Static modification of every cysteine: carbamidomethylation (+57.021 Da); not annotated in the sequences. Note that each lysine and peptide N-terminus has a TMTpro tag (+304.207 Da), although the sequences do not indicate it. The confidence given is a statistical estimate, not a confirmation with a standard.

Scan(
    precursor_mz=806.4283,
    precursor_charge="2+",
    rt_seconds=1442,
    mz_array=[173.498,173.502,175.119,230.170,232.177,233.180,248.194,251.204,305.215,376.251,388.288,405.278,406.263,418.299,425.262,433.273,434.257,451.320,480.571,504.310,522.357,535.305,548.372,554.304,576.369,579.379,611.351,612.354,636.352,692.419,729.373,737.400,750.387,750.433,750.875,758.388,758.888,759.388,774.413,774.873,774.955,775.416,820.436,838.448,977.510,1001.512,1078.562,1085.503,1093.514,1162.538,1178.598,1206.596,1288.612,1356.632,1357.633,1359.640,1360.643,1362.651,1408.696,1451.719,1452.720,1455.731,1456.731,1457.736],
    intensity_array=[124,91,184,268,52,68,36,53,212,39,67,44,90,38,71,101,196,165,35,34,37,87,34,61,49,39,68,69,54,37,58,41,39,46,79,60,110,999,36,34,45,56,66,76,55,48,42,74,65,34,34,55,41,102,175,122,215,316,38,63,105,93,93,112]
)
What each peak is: {"305.215": "whole tag", "406.263": "a1", "434.257": "b1", "451.320": "y1", "535.305": "b2", "611.351": "y2", "636.352": "b3", "737.400": "b4", "774.413": "y3", "820.436": "b5-H2O", "838.448": "b5", "1001.512": "b6", "1178.598": "y7"}
Assignment: ETTTTYCK [0.99]
PTMs: only the fixed ones
Error: -3.1 ppm
Share of listed intensity explained: 19%
Bond coverage: 7 of 7
Species: Rattus norvegicus

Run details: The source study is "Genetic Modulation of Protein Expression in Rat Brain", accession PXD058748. organism=Rattus norvegicus. Sample conditions: material: whole brain. Protease: trypsin. Mass spectrometer Orbitrap Fusion, fragmentation HCD.